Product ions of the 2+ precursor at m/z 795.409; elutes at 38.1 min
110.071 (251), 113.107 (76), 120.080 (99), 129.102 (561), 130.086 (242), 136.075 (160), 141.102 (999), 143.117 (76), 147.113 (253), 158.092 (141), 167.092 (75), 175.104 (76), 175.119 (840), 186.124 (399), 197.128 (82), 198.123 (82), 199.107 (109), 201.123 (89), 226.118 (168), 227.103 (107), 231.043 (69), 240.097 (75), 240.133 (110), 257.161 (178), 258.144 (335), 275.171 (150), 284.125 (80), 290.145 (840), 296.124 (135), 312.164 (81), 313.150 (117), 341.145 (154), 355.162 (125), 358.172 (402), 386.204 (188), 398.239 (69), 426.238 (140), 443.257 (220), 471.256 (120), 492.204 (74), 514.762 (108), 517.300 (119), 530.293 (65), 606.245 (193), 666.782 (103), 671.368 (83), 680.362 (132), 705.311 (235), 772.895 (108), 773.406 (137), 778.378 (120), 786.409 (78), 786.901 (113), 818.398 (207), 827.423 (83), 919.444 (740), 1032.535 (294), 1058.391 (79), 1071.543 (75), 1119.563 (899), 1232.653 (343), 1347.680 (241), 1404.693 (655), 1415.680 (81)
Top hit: (+57.02)-KGDISITLVNSDDR, 85%; alternatively other, 15%
Elemental formula: C65H112N20O26
Explained intensity: 55%
Cleavages seen: 12 of 13
Species: Escherichia coli
Neutral mass: 1588.803 Da
Ions assigned: y1 at 175.119, y2 at 290.145, y4 at 492.204, y5 at 606.245, y6 at 705.311, y7 at 818.398, y8 at 919.444, y9 at 1032.535, y10 at 1119.563, y11 at 1232.653, y12 at 1347.680, y13 at 1404.693, b1 at 186.124, b3 at 358.172, b4 at 471.256, b6 at 671.368, b8^2 at 443.257, b13 at 1415.680, y1-17 at 158.092, b2-17 at 226.118, b3-17 at 341.145, precursor-18^2 at 786.409, precursor-17^2 at 786.901, IS internal at 201.123

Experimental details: The sample derives from Escherichia coli. The enzyme used for digestion was trypsin. Instrument used: Q Exactive. Fragmentation used: HCD.